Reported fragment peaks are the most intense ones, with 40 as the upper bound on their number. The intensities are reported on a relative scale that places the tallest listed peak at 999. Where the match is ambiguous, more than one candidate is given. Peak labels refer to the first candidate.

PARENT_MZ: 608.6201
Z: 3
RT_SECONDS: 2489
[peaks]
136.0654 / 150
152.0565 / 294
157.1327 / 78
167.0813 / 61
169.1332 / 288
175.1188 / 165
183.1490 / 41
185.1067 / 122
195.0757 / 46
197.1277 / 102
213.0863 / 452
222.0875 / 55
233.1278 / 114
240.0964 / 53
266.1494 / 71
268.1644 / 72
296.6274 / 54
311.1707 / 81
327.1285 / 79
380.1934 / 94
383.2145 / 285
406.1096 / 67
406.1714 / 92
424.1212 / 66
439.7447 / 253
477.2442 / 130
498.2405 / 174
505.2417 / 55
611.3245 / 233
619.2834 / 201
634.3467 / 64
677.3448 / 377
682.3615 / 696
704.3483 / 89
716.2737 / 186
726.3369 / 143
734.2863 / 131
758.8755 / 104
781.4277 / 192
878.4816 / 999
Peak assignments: y8 (878.48), y6 (682.36), int. PD (213.09), int. PV-CO (169.13), y3 (383.21), y8²⁺ (439.74), y5 (611.32), y7 (781.43), b6-H2O (716.27), y4 (498.24), y1 (175.12), b6 (734.29), int. PV (197.13), int. PVN (311.17), int. NPD (327.13), int. PVA (268.16), b3-H2O (406.11), b3 (424.12), b2-NH3 (240.10)
Sequence: QQS(ph)PVNPDPVALDAHR (near certain, 99%)
Modified residues: phosphorylation on S3 | Formula: C74H119N24O28P | Precursor error: +1.2 ppm | Cleavages seen: 9 of 15 | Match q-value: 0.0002 | Protein's organism: Homo sapiens | Measured neutral mass: 1822.838 Da

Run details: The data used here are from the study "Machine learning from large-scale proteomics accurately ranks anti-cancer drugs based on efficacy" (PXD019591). The specimen is from Homo sapiens. Conditions of this sample: material: cancer cell line. The enzyme used for digestion was trypsin. The spectra were recorded on Q Exactive Plus.